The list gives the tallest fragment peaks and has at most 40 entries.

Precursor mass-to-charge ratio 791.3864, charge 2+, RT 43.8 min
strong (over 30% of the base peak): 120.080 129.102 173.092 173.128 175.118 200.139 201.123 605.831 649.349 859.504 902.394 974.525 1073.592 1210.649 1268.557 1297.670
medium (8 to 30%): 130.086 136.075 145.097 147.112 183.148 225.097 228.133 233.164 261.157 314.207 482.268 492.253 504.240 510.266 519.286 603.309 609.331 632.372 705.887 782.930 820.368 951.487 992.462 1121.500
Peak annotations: [(147.11, "y1"), (820.37, "y7"), (1268.56, "y11"), (201.12, "b2"), (314.21, "b3"), (992.46, "b9"), (1121.50, "b10"), (129.10, "y1-H2O"), (130.09, "y1-NH3"), (173.13, "a2"), (120.08, "F immonium")]
Assignment: SLLFETADDESNIK - 90%
Modifications: none
Monoisotopic mass: 1580.7570 Da
Species: Arabidopsis thaliana
Stretches of unproven order: S1-L2, F4-A7, S11-I13

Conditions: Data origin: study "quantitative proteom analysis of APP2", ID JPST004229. Taxonomy: Arabidopsis thaliana. Cleaved with trypsin. Instrument: Orbitrap Exploris 480; fragmentation: HCD.